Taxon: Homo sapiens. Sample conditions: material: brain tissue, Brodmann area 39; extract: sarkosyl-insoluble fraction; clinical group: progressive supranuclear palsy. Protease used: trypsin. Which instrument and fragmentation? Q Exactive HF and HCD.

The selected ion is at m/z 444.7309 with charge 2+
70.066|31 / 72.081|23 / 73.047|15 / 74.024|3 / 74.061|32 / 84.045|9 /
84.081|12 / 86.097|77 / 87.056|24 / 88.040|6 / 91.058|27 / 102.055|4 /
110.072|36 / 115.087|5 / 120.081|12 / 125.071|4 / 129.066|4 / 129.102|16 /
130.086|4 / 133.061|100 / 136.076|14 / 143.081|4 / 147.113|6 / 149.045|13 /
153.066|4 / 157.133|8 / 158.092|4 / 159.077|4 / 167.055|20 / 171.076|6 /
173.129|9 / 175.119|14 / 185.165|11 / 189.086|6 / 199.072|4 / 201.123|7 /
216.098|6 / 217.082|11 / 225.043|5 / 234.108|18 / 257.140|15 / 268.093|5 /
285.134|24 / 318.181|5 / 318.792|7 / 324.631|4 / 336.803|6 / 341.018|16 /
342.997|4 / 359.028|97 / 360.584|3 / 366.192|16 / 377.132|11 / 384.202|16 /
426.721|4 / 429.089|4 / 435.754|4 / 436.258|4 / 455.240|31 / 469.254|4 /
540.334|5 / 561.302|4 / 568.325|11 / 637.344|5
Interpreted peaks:
133.061 y1+ +N
234.108 y2+ +T
285.134 b2+ +HF
384.202 b3+ +V
455.240 b4+ +A
568.325 b5+ +L
216.098 y2-H2O+
217.082 y2-NH3+
366.192 b3-H2O+
637.344 b6-H2O+
257.140 a2+
171.076 int. ST-H2O
173.129 int. LS-CO
189.086 int. ST
201.123 int. LS
318.181 int. FVA
72.081 immonium V
74.061 immonium T
86.097 immonium L/I
87.056 immonium N
110.072 immonium H
120.081 immonium F
Proposed peptides:
1. HFVALSTN, 99%
PTMs: none | Chemical formula: C40H61N11O12 | Calculated monoisotopic mass: 887.4501 Da | Precursor mass error: -3.2 ppm | Matched intensity: 53% | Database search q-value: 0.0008 | From protein: Glucose-6-phosphate isomerase (GPI, P06744) | Organism: Homo sapiens | Neutral mass: 887.447 Da | Cleavage: one end was not made by the enzyme